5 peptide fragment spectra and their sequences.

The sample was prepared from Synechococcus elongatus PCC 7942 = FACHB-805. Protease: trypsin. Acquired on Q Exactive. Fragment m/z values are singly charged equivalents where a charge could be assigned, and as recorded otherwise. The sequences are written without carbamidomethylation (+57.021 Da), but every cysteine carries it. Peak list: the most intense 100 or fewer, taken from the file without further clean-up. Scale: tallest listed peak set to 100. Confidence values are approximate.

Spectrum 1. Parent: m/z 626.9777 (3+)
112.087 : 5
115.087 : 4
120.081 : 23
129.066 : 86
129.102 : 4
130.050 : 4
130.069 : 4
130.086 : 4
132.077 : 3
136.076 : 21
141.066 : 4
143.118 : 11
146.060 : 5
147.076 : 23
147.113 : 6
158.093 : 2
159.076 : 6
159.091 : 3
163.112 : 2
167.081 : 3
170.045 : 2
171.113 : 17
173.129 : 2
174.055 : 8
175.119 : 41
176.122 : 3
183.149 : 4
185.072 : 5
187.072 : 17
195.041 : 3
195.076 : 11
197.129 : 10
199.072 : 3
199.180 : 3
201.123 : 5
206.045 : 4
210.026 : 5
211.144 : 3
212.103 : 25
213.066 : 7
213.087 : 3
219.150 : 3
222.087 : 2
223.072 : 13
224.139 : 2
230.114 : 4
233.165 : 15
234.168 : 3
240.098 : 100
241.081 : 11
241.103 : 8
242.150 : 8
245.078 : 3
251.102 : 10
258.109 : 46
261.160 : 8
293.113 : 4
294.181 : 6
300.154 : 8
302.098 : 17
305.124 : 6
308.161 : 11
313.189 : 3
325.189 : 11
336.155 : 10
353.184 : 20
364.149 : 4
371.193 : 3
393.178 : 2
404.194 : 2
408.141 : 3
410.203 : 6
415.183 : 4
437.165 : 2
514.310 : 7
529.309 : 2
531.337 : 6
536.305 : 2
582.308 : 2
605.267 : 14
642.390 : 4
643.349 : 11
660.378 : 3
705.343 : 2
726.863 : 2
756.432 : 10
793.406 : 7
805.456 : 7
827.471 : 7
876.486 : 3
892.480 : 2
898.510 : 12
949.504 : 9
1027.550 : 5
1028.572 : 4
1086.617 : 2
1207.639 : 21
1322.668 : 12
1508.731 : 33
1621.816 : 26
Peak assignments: 175.119 (y1), 531.337 (y4), 660.378 (y5), 1207.639 (y10), 1322.668 (y11), 1508.731 (y13), 1621.816 (y14), 258.109 (b2), 371.193 (b3), 158.093 (y1-NH3), 514.310 (y4-NH3), 643.349 (y5-NH3), 756.432 (y6-NH3), 827.471 (y7-NH3), 898.510 (y8-NH3), 1027.550 (y9-NH3), 240.098 (b2-H2O), 241.081 (b2-NH3), 353.184 (b3-H2O), 410.203 (b4-H2O), 230.114 (a2), 143.118 (int. LG-CO), 159.076 (int. GE-CO), 171.113 (int. LG), 173.129 (int. SL-CO), 187.072 (int. GE), 201.123 (int. SL), 242.150 (int. QL), 245.078 (int. ED), 293.113 (int. YE), 300.154 (int. LGE), 302.098 (int. GED), 364.149 (int. YEA), 408.141 (int. EDY), 415.183 (int. LGED), 112.087 (immonium R-NH3), 136.076 (immonium Y), 176.122 (y1 iso1), 241.103 (b2-H2O iso1)
Best match: EQLGEDYEAALESLRR
Match confidence: 90%
Precursor error: -0.3 ppm
Intensity explained: 54%
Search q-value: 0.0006

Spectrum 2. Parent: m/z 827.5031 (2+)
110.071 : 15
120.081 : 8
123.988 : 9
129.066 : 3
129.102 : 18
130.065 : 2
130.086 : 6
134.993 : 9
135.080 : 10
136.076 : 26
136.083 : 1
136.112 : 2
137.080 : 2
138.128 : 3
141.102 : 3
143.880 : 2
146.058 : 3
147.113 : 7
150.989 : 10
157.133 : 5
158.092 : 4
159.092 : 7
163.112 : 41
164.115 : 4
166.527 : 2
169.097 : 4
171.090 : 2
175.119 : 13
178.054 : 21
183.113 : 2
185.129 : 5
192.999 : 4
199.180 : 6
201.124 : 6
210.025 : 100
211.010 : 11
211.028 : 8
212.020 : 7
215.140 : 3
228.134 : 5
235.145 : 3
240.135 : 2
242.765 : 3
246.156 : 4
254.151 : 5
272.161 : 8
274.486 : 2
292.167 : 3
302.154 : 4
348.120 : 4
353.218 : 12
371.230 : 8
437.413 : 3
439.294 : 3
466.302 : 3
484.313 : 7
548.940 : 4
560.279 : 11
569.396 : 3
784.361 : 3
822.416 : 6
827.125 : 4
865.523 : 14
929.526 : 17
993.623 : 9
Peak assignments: 175.119 (y1), 929.526 (y9), 185.129 (b2), 272.161 (b3), 371.230 (b4), 484.313 (b5), 158.092 (y1-NH3), 865.523 (y9-CH4SO), 993.623 (y10-CH4SO), 254.151 (b3-H2O), 353.218 (b4-H2O), 466.302 (b5-H2O), 157.133 (a2)
Best match: ALSVLIKPAGM[Oxidation]GLLVR
Match confidence: 90%
Precursor error: -5.7 ppm
Intensity explained: 20%
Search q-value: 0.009

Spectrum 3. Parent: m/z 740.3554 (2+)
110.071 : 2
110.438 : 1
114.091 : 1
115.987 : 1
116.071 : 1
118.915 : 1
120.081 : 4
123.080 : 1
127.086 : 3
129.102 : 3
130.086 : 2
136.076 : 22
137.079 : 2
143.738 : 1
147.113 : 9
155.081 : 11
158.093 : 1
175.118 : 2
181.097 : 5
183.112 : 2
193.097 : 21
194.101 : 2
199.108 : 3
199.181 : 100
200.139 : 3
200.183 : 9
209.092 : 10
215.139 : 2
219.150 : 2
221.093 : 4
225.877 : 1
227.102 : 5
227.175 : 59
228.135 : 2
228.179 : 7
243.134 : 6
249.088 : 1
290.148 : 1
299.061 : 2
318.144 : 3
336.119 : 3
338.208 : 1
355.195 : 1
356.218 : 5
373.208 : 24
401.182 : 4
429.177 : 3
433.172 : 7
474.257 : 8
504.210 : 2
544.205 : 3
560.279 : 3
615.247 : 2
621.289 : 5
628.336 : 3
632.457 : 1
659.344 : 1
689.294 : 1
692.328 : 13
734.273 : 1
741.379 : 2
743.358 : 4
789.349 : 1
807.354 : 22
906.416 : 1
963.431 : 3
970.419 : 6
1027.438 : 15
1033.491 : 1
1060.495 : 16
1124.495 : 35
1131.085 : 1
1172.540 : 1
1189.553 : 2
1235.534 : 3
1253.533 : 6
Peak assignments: 147.113 (y1), 373.208 (y3), 474.257 (y4), 621.289 (y5), 692.328 (y6), 807.354 (y7), 970.419 (y8), 1027.438 (y9), 1124.495 (y10), 1253.533 (y11), 227.175 (b2), 356.218 (b3), 129.102 (y1-H2O), 130.086 (y1-NH3), 355.195 (y3-H2O), 743.358 (y7-CH4SO), 789.349 (y7-H2O), 906.416 (y8-CH4SO), 1060.495 (y10-CH4SO), 1235.534 (y11-H2O), 338.208 (b3-H2O), 199.181 (a2), 127.086 (int. PG-CO), 155.081 (int. PG), 181.097 (int. TP-H2O), 193.097 (int. GY-CO), 199.108 (int. TP), 209.092 (int. EP-H2O), 215.139 (int. IE-CO), 221.093 (int. GY), 227.102 (int. EP), 243.134 (int. IE), 249.088 (int. M[Oxidation]T), 318.144 (int. PGY), 336.119 (int. GYD), 433.172 (int. PGYD), 504.210 (int. PGYDA), 136.076 (immonium Y), 137.079 (immonium Y iso1), 194.101 (int. GY-CO iso1), 200.183 (a2 iso1), 228.179 (b2 iso1)
Best match: LIEPGYDAM[Oxidation]TPEK
Match confidence: 99%
Precursor error: -0.0 ppm
Intensity explained: 89%
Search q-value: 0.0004

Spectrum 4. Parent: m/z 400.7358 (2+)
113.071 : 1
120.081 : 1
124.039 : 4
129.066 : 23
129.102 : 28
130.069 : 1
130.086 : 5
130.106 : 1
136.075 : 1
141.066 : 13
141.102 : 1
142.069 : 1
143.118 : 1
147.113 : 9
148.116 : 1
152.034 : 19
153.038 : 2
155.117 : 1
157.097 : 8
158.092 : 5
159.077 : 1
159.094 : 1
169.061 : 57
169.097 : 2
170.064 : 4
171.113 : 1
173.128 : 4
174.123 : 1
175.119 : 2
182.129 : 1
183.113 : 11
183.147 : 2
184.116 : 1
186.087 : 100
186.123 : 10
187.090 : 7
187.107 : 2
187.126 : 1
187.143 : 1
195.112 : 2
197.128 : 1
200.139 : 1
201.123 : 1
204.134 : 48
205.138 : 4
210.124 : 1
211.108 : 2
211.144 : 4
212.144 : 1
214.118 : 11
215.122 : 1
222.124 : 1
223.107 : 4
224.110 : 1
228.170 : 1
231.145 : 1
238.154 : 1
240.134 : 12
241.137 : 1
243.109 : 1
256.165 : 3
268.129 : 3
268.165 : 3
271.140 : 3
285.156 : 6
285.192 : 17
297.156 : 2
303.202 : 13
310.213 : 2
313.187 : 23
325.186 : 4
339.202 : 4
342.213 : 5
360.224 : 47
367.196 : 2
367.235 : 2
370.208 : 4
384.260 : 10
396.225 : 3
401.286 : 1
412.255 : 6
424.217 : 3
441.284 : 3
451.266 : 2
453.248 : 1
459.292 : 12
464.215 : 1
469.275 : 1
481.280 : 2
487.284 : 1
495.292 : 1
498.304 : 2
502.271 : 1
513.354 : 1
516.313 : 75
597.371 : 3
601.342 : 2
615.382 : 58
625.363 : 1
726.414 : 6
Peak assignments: 147.113 (y1), 204.134 (y2), 303.202 (y3), 360.224 (y4), 459.292 (y5), 516.313 (y6), 615.382 (y7), 186.087 (b2), 285.156 (b3), 129.102 (y1-H2O), 130.086 (y1-NH3), 186.123 (y2-H2O), 187.107 (y2-NH3), 285.192 (y3-H2O), 342.213 (y4-H2O), 726.414 (y8-NH3), 169.061 (b2-NH3), 268.129 (b3-NH3), 424.217 (b5-NH3), 158.092 (a2), 157.097 (int. VG), 214.118 (int. GVG), 256.165 (int. VGV), 313.187 (int. VGVG), 130.106 (y1-H2O iso1), 148.116 (y1 iso1), 159.094 (a2 iso1), 170.064 (b2-NH3 iso1), 187.090 (b2 iso1), 187.126 (y2-H2O iso1), 205.138 (y2 iso1), 215.122 (int. GVG iso1)
Best match: GQVGVGVGK
Match confidence: 99%
Precursor error: +2.3 ppm
Intensity explained: 76%
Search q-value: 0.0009
Protein match: Small ribosomal subunit protein uS5 (rpsE, Q31L23)
Taxon: Synechococcus elongatus

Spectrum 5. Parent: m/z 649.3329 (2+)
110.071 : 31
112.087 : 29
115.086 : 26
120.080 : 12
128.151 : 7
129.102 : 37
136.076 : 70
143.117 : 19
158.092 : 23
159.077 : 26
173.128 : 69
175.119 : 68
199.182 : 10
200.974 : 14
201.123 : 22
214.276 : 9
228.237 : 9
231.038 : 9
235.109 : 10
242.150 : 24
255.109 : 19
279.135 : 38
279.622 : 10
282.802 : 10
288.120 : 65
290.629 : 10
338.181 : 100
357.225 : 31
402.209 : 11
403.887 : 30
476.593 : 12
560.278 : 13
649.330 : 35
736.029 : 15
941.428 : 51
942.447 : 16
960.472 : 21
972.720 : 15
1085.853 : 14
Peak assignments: 175.119 (y1), 338.181 (y2), 941.428 (y7), 201.123 (b2), 357.225 (b3), 960.472 (b8), 158.092 (y1-NH3), 942.447 (b8-H2O), 173.128 (a2), 649.330 (p 2+), 112.087 (immonium R-NH3), 120.080 (immonium F), 136.076 (immonium Y)
Best match: TVRPFTEEYR
Match confidence: 90%
Precursor error: +3.8 ppm
Intensity explained: 53%
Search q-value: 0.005